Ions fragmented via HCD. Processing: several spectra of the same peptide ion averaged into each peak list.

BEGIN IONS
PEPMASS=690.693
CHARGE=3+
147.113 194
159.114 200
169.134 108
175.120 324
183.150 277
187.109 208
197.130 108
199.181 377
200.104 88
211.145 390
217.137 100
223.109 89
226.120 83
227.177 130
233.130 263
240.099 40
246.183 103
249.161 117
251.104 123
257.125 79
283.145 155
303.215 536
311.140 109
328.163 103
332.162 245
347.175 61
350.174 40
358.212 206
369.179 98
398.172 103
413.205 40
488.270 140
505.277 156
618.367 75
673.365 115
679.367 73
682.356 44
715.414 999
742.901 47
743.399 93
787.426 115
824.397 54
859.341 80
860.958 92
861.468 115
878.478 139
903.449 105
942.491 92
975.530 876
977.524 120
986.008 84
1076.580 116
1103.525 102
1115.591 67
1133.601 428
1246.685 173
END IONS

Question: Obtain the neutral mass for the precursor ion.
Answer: 2069.057 Da; that is (m/z − 1.00728) times 3.

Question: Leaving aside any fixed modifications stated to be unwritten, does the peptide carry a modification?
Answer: None.

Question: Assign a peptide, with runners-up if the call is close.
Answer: VSYFAQQLGTPYPISDKR (99%)

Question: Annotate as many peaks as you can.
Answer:
* 159.11 = a2
* 175.12 = y1
* 183.15 = int PI-CO
* 187.11 = b2
* 200.10 = int AQ
* 211.15 = int PI
* 223.11 = int SY-CO
* 251.10 = int SY
* 257.13 = int QQ
* 283.15 = int YF-CO
* 303.22 = y2
* 311.14 = int YF
* 328.16 = int AQQ
* 332.16 = b3-H2O
* 347.18 = int FAQ
* 350.17 = b3
* 358.21 = y6++
* 398.17 = int SYF
* 413.21 = int PISD
* 488.27 = y8++
* 505.28 = y4
* 618.37 = y5
* 679.37 = y12-NH3++
* 715.41 = y6
* 742.90 = y13-H2O++
* 743.40 = y13-NH3++
* 787.43 = y14++
* 824.40 = b7
* 860.96 = y15++
* 861.47 = y15++ isotope
* 878.48 = y7
* 942.49 = y16++
* 975.53 = y8
* 986.01 = y17++
* 1076.58 = y9
* 1115.59 = y10-H2O
* 1133.60 = y10
* 1246.69 = y11